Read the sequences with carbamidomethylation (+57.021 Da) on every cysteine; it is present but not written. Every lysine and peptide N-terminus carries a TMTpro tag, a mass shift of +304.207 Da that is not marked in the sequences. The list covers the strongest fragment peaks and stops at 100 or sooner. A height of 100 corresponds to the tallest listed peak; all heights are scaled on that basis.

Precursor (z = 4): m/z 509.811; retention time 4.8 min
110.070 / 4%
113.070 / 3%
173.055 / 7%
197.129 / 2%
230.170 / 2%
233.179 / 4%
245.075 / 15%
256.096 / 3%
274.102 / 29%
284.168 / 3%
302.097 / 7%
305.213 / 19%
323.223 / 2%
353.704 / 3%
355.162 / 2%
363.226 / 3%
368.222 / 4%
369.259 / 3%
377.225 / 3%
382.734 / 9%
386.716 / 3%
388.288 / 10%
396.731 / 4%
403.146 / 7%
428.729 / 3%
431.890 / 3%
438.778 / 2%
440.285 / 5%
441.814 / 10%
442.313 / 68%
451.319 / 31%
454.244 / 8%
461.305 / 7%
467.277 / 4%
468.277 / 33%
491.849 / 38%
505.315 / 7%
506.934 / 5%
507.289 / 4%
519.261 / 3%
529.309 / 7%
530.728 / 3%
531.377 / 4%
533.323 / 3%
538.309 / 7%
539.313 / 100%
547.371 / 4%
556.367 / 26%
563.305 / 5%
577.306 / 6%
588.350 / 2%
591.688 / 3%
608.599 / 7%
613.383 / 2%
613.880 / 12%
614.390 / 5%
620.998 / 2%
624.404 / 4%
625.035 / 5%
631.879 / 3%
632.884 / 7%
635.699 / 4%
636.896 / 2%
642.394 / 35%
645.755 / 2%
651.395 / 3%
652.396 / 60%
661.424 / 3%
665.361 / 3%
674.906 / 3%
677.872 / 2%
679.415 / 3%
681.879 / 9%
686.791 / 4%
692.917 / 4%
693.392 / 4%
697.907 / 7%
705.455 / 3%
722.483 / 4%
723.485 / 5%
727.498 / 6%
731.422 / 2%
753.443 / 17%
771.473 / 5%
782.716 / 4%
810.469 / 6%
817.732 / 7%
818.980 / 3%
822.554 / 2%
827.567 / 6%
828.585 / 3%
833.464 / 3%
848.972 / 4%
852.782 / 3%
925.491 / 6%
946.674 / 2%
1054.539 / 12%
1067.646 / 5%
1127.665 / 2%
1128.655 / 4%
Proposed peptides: {"YALTGDEVKK": 0.99}
Neutral mass: 2035.215 Da
Assigned peaks: y1 (451.319) | y2^2 (442.313) | y3^2 (491.849) | y4^2 (556.367) | y5^2 (613.880) | y6^2 (642.394) | y7^2 (692.917) | b1 (468.277) | b2 (539.313) | b3 (652.396) | b4 (753.443) | b5 (810.469) | b6 (925.491) | b7 (1054.539) | a1 (440.285) | a3 (624.404) | p^3 (679.415) | internal GD (173.055) | internal DE (245.075) | internal TGD (274.102) | internal GDE (302.097) | internal TGDE (403.146) | intact tag (305.213)

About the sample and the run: Species of origin: Homo sapiens. Recorded for this sample: run type: fraction series; material: spinal cord tissue; extract: high-pH reversed-phase peptide fraction; fraction: 05. The proteins underwent trypsin digestion. Which instrument and fragmentation? Orbitrap Astral and HCD.